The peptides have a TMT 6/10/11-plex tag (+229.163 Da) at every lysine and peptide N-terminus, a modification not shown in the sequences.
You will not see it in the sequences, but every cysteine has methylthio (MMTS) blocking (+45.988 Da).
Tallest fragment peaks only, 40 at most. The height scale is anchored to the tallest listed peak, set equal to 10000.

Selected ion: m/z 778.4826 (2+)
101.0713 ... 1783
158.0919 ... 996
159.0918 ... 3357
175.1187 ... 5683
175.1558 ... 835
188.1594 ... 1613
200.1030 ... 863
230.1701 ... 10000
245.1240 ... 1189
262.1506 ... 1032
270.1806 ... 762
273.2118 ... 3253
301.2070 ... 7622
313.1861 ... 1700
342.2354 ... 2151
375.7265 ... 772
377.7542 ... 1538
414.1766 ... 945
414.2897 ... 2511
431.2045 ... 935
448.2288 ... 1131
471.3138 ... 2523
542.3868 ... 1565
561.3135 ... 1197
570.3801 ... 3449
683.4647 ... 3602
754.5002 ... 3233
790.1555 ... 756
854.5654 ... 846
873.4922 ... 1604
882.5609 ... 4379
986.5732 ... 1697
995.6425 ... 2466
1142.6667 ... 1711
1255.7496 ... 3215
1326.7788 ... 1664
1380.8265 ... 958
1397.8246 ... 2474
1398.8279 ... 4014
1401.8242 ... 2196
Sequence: ALGVLAQLIWSR (confidence 99%)
Mods: only the fixed ones | Elemental formula: C70[13C]4H123N18[15N]O17 | Theoretical neutral mass: 1554.9449 Da | Mass error: +3.7 ppm | Cleavages seen: 11 of 11 | Taxon: Oryctolagus cuniculus | Measured neutral mass: 1554.951 Da
Labelled peaks:
* 101.0713 = Q immonium
* 158.0919 = y1-NH3
* 159.0918 = W immonium
* 175.1187 = y1
* 200.1030 = internal AQ
* 230.1701 = cleaved tag
* 245.1240 = y2-NH3
* 262.1506 = y2
* 270.1806 = internal LGV
* 273.2118 = a1
* 301.2070 = b1
* 313.1861 = internal LAQ
* 414.2897 = b2
* 431.2045 = y3-NH3
* 448.2288 = y3
* 471.3138 = b3
* 542.3868 = a4
* 561.3135 = y4
* 570.3801 = b4
* 683.4647 = b5
* 754.5002 = b6
* 854.5654 = a7
* 873.4922 = y7
* 882.5609 = b7
* 986.5732 = y8
* 995.6425 = b8
* 1142.6667 = y10
* 1255.7496 = y11

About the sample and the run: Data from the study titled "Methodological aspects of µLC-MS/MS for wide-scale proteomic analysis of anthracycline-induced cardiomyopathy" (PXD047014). The analysed material came from Oryctolagus cuniculus. Conditions of this sample: strain: New Zealand White; material: left ventricular myocardium; tmt channels: daunorubicin-treated and saline control, 3 animals each. Enzyme: trypsin. For these measurements the instrument was Q Exactive and fragmentation was done by HCD.